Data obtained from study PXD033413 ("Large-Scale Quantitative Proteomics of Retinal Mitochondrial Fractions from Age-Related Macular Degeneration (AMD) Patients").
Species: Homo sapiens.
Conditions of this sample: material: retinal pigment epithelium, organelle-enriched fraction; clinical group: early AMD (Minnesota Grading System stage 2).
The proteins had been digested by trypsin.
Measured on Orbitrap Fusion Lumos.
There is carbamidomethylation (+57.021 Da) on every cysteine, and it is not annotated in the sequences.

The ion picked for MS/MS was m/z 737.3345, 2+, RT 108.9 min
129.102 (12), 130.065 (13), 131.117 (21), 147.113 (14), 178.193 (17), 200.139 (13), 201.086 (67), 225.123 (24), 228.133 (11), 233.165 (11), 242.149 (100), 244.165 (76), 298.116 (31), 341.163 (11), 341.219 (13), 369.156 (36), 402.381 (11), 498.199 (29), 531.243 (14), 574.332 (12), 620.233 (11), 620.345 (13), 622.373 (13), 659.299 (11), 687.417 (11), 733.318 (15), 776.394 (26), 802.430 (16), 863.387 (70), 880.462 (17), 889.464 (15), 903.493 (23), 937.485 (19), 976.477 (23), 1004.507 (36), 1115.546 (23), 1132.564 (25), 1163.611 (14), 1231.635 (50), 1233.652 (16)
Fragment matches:
y1 +K	147.113
y2 +P	244.165
y5 +GDD	531.243
y6 +Q	659.299
y8 +GF	863.387
y9 +I	976.477
b2 +[Gln->pyro-Glu]-QW	298.116
b3 +A	369.156
b4 +E	498.199
y1-H2O	129.102
a3	341.163
Rank 1: [Gln->pyro-Glu]-QWAEIGFQGDDPK
Assignment confidence: very strong, 99%
Not ruled out: -
Formula: C67H92N16O22 | Calculated mass: 1472.6572 Da | Cleavages seen: 8 of 12 | Source protein: ELMO domain-containing protein 2 (ELMOD2, Q8IZ81) | Location: 151-163 | Taxon: Homo sapiens | Measured neutral mass: 1472.654 Da